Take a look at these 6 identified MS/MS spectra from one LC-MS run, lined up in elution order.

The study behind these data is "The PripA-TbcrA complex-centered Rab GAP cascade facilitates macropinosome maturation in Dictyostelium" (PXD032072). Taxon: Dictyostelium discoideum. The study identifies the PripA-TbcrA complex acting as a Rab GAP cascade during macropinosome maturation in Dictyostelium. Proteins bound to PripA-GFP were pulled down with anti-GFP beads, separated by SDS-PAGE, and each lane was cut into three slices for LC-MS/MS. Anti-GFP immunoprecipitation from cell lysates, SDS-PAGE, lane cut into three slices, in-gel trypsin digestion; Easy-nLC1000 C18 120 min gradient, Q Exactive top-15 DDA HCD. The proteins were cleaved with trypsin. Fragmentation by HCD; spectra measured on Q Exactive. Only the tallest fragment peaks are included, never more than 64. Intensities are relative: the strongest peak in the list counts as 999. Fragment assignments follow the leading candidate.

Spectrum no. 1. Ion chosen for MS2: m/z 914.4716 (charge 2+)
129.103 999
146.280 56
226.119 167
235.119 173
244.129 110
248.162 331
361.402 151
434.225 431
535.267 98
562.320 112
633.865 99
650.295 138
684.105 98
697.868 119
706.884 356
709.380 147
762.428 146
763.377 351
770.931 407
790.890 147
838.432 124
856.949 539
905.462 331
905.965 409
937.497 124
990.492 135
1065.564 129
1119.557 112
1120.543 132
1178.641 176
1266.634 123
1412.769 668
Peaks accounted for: 248.162 = y2, 434.225 = y4, 562.320 = y5, 709.380 = y6, 838.432 = y7, 937.497 = y8, 1065.564 = y9, 1178.641 = y10, 1412.769 = y12, 706.884 = y12++, 770.931 = y13++, 856.949 = y15++, 650.295 = b6, 763.377 = b7, 990.492 = b9, 1119.557 = b10, 1266.634 = b11, 697.868 = b12++, 790.890 = b14++, 129.103 = y1-H2O, 762.428 = y13-NH3++, 905.462 = precursor-H2O++, 905.965 = precursor-NH3++, 235.119 = int. PH, 244.129 = int. DK
Suggested sequence: DGDKPHIQVEFKGETK
How sure: 0.99
Could also be: none
Cleavages seen: 11 of 15
From protein: Heat shock cognate 70 kDa protein 1 (hspB, P36415)

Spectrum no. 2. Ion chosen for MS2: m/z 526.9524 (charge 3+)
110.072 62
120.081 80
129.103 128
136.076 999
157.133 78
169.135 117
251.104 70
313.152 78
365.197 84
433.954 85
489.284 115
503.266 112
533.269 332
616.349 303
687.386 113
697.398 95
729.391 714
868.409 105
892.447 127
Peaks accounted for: 533.269 = y5, 729.391 = y7, 365.197 = y7++, 892.447 = y8, 503.266 = b4, 616.349 = b5, 687.386 = b6, 129.103 = y1-H2O, 136.076 = Imm-Y
Suggested sequence: M[Oxidation]KLNIAYPVNGSQK
How sure: 0.90
Could also be: none
Cleavages seen: 5 of 13
From protein: Small ribosomal subunit protein eS6 (rps6, Q54UU3)

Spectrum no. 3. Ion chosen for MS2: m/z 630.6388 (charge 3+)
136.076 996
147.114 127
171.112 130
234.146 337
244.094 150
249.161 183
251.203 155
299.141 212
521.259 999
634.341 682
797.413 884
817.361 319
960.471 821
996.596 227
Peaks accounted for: 147.114 = y1, 234.146 = y2, 521.259 = y5, 634.341 = y6, 797.413 = y7, 960.471 = y8, 817.361 = b7, 244.094 = int. NE, 136.076 = Imm-Y
Suggested sequence: MKEGQNEIYYITGESK
How sure: 0.90
Could also be: none
Cleavages seen: 7 of 15
From protein: Heat shock cognate 90 kDa protein (hspD, P54651)

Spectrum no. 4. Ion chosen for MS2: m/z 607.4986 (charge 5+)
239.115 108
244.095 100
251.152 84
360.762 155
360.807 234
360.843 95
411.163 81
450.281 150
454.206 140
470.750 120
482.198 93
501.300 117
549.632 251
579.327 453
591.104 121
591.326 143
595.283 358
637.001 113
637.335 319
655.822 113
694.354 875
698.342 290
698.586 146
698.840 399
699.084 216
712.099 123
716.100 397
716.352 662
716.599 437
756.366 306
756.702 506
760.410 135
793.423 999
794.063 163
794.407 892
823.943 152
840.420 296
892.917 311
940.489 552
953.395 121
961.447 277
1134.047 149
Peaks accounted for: 450.281 = y3, 579.327 = y4, 694.354 = y5, 793.423 = y6, 940.489 = y7, 470.750 = y7++, 823.943 = y13++, 549.632 = y13+++, 637.001 = y15+++, 1134.047 = y19++, 756.366 = y19+++, 794.063 = y20+++, 244.095 = int. AGD, 411.163 = int. GDTH, 756.702 = y19+++ isotope
Suggested sequence: ATAGDTHLGGEDFDNRLVSHFVDEFKR
How sure: 0.90
Could also be: none
Cleavages seen: 9 of 26
From protein: Heat shock cognate 70 kDa protein 1 (hspB, P36415)

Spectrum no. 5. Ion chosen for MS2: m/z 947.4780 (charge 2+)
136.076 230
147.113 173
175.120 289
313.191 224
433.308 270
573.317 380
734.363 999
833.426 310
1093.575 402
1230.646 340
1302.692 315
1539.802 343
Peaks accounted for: 175.120 = y1, 734.363 = y5, 833.426 = y6, 1093.575 = y8, 1230.646 = y9, 136.076 = Imm-Y
Suggested sequence: VYNEGTHFIVPWFER
How sure: 0.90
Could also be: none
Cleavages seen: 5 of 14
From protein: Prohibitin-2 (phbB, Q54Q31)

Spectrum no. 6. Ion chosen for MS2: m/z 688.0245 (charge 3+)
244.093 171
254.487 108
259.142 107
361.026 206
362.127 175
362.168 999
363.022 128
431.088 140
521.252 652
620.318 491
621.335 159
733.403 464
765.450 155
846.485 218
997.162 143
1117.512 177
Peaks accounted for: 521.252 = y5, 620.318 = y6, 733.403 = y7, 846.485 = y8, 244.093 = b3, 1117.512 = b11, 259.142 = y2-NH3
Suggested sequence: DAGLSTSEINEVILVGGMTR
How sure: 0.90
Could also be: none
Cleavages seen: 6 of 19
From protein: Heat shock 70 kDa protein, mitochondrial (mhsp70, Q8I0H7)